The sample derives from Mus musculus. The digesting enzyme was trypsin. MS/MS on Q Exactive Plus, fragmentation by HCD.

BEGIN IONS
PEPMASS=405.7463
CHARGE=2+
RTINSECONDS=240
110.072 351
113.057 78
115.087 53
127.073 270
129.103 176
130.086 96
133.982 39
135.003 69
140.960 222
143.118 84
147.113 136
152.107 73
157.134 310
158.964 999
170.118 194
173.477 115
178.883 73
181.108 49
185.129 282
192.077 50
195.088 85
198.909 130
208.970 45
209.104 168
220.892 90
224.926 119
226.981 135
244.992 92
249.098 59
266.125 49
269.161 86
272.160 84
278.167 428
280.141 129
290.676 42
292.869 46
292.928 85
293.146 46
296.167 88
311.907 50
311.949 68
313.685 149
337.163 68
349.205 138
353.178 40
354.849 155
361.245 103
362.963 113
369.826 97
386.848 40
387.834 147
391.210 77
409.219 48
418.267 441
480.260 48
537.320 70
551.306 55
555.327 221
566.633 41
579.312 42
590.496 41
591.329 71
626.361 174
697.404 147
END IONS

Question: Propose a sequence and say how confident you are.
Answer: LAAHGK[+86.0368]K
Est. probability: 0.90

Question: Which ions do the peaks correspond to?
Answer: 110.072 (imm(H)) | 129.103 (y1-H2O) | 130.086 (y1-NH3) | 147.113 (y1) | 157.134 (a2) | 185.129 (b2) | 266.125 (int AHG) | 278.167 (y4++) | 280.141 (int AAH) | 313.685 (y5++) | 337.163 (int AAHG) | 349.205 (y6++) | 361.245 (y2) | 409.219 (int HGK[+86.0368]) | 418.267 (y3) | 480.260 (int AHGK[+86.0368]) | 555.327 (y4) | 626.361 (y5) | 697.404 (y6)